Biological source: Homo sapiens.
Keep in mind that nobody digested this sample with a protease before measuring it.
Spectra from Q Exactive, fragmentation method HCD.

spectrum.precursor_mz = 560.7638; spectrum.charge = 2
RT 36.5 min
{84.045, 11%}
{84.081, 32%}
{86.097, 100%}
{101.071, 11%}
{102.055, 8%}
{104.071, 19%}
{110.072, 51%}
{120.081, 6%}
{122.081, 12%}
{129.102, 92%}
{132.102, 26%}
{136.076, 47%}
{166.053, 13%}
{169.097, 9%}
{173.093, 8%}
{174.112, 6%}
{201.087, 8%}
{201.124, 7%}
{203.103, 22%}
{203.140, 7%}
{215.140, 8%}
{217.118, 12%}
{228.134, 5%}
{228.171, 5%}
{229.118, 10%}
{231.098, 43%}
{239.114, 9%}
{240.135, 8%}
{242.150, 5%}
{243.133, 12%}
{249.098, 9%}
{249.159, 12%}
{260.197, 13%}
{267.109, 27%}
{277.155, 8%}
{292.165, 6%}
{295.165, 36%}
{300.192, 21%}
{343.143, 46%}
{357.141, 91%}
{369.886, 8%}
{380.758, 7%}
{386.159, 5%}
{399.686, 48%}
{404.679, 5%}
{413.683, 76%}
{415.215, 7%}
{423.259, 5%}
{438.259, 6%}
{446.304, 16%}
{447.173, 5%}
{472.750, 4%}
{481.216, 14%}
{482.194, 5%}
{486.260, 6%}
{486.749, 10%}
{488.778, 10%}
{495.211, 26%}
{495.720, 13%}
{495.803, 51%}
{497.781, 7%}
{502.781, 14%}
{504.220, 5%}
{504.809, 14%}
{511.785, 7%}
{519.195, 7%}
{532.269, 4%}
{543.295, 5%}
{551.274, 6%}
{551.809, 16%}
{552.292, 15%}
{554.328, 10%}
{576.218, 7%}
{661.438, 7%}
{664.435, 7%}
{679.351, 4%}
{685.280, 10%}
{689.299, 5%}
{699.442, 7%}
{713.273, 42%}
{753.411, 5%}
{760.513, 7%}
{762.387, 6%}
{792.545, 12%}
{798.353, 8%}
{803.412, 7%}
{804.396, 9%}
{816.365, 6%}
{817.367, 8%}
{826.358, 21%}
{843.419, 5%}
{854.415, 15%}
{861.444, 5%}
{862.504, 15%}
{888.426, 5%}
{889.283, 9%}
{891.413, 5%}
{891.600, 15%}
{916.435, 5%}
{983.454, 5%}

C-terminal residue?
The residue is leucine or isoleucine (L/I).

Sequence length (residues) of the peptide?
Peptide length = 9 residues.

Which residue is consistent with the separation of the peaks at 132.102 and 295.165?
A residue mass of 163.063, that of tyrosine (Y), matches the observed gap of 163.063.

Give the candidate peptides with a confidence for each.
- HEHDGHLYL | 0.99

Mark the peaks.
84.045 (imm E-H2O), 86.097 (imm L/I), 102.055 (imm E), 110.072 (imm H), 132.102 (y1), 136.076 (imm Y), 239.114 (a2), 249.098 (b2-H2O), 267.109 (b2), 277.155 (y2-H2O), 295.165 (y2), 357.141 (b6²⁺), 386.159 (b3-H2O), 404.679 (b7-H2O²⁺), 413.683 (b7²⁺), 447.173 (internal-HDGH), 495.211 (b8²⁺), 519.195 (b4), 576.218 (b5), 685.280 (a6), 713.273 (b6), 826.358 (b7), 854.415 (y7), 983.454 (y8)
Likely interfering peptide: TEVKKIYKL, charge 2, m/z 561.35; its peaks: 231.098 (b2), 260.197 (y2), 423.259 (y3), 664.435 (y5), 699.442 (b6), 862.504 (b7), 891.600 (y7)